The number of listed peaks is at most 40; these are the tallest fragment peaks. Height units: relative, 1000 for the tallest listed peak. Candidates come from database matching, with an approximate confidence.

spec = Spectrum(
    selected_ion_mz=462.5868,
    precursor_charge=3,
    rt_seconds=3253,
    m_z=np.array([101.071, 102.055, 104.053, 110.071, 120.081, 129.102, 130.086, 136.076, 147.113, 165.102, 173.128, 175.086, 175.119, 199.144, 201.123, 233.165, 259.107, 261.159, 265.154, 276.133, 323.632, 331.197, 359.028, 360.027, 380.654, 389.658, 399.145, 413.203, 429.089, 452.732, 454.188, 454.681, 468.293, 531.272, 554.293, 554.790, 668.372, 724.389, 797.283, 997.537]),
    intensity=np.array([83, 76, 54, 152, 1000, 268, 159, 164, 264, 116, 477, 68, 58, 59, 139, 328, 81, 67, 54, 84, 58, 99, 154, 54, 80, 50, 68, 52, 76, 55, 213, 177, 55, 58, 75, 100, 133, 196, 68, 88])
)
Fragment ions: {"147.113": "y1+", "468.293": "y4+", "668.372": "y6+", "997.537": "y9+", "261.159": "b2+", "129.102": "y1-H2O+", "130.086": "y1-NH3+", "554.293": "y10-H2O++", "554.790": "y10-NH3++", "233.165": "a2+", "276.133": "internal FQ", "101.071": "immonium Q", "102.055": "immonium E", "110.071": "immonium H", "120.081": "immonium F"}
Top candidate: IFQTDIAEHALK
Match confidence: fairly high, 90%
Modifications: none | Elemental formula: C63H100N16O19 | Monoisotopic mass: 1384.7351 Da | Error: +2.5 ppm | Intensity explained: 52% | Backbone bonds with an ion: 5 of 11 | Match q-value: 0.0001 | From protein: Arginine-hydroxylase NDUFAF5, mitochondrial (Ndufaf5, A2APY7) | Protein positions: 115-126 | Species: Mus musculus | Order not shown by the fragments: I1-F2, T4-I6, A7-E8, H9-L11

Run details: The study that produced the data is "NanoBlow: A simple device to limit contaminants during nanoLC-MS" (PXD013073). The sample originates from Mus musculus. Sample details: material: brain tryptic digest; dose: 100 ng peptide injected. Protein digestion was performed with trypsin. Fragmentation was carried out by HCD, with Q Exactive as the instrument.